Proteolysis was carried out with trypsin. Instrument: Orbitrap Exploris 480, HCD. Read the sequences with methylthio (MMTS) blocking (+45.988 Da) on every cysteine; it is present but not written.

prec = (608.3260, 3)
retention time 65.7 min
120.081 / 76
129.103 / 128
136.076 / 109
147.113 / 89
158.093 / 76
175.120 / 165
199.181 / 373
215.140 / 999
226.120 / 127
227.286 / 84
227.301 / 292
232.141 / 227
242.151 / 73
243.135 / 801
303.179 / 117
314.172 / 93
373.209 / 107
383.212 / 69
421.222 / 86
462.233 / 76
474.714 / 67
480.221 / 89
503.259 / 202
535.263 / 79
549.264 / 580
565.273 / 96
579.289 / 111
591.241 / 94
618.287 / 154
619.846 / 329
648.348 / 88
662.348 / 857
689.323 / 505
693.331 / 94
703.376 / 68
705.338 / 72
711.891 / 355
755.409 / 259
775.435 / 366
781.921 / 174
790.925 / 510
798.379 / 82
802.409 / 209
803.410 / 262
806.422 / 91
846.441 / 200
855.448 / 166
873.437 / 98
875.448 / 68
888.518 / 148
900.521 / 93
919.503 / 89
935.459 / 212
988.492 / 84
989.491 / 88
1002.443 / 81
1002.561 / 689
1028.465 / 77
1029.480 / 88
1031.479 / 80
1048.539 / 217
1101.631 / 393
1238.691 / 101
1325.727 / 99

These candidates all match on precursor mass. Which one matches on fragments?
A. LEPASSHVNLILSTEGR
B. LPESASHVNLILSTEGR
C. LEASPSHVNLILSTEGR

C - LEASPSHVNLILSTEGR.

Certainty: almost certain, 99%
Labelled peaks:
158.093,y1-NH3
175.120,y1
215.140,a2
232.141,y2
243.135,b2
314.172,b3
421.222,internal PSHV
462.233,y4
535.263,internal PSHVN
549.264,y5
619.846,y11 2+
648.348,internal PSHVNL
662.348,y6
703.376,y13-NH3 2+
711.891,y13 2+
755.409,y14 2+
775.435,y7
781.921,y15-H2O 2+
790.925,y15 2+
803.410,b8-H2O
846.441,y16-H2O 2+
855.448,y16 2+
888.518,y8
935.459,b9
1002.561,y9
1048.539,b10
1101.631,y10
1238.691,y11
1325.727,y12